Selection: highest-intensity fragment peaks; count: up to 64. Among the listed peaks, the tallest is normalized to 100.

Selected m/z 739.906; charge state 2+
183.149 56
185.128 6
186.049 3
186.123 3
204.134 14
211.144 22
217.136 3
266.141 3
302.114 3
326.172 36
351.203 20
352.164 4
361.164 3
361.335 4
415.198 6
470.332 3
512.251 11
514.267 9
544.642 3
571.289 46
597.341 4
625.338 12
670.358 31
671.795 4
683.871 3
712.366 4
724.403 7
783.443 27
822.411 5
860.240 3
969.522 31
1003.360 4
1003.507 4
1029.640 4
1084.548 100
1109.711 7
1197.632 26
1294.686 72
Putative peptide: ALPIDWLVGYFGK
Certainty: 99%
Chemical formula: C74H107N15O17 | Share of listed intensity explained: 89% | Cleavages seen: 10 of 12 | Source protein: Clathrin heavy chain (CHC1, P22137) | Protein's organism: Saccharomyces cerevisiae | Measured neutral mass: 1477.797 Da | Cleavage: one end was not made by the enzyme | Order not fixed by the main ion series: A1-L2, G12-K13
Peak annotations:
internal LP-CO 183.15
b2 185.13
y2-H2O 186.12
y2 204.13
internal LP 211.14
internal DW 302.11
internal PID 326.17
y3 351.20
internal IDW 415.20
internal PIDW 512.25
y4 514.27
y5 571.29
internal PIDWL 625.34
y6 670.36
internal PIDWLV 724.40
y7 783.44
y8 969.52
y9 1084.55
y10 1197.63
y11 1294.69

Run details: This sample is of Saccharomyces cerevisiae origin. Recorded for this sample: material: affinity pull-down eluate. Digestion enzyme: trypsin. Spectra were acquired on Orbitrap Fusion Lumos. Charge deconvolution was applied to those fragments whose charge was readable.